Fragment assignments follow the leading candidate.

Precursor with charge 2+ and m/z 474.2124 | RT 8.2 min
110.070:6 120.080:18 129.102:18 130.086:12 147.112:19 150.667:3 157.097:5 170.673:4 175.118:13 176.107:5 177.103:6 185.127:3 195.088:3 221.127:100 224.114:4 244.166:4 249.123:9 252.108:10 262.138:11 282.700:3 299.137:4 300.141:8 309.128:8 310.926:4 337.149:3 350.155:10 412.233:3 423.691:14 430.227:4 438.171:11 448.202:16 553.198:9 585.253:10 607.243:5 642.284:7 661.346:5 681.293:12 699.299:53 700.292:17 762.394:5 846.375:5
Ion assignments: 110.070 Imm-H; 120.080 Imm-F; 129.102 y1-H2O; 130.086 y1-NH3; 147.112 y1; 195.088 internal GH; 221.127 a2; 249.123 b2; 252.108 internal GGH; 262.138 y2; 309.128 internal GGHG; 350.155 y7(2+); 423.691 y8(2+); 448.202 y4; 585.253 y5; 642.284 y6; 681.293 y7-H2O; 699.299 y7; 846.375 y8
Ranked matches:
* TFGGHGEDK	99%
Formula: C40H58N12O15 | Error: -4.4 ppm | Explained intensity: 73% | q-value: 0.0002

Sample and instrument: Cleavage enzyme: trypsin. The instrument in this experiment was Orbitrap Exploris 480; ions were fragmented by HCD.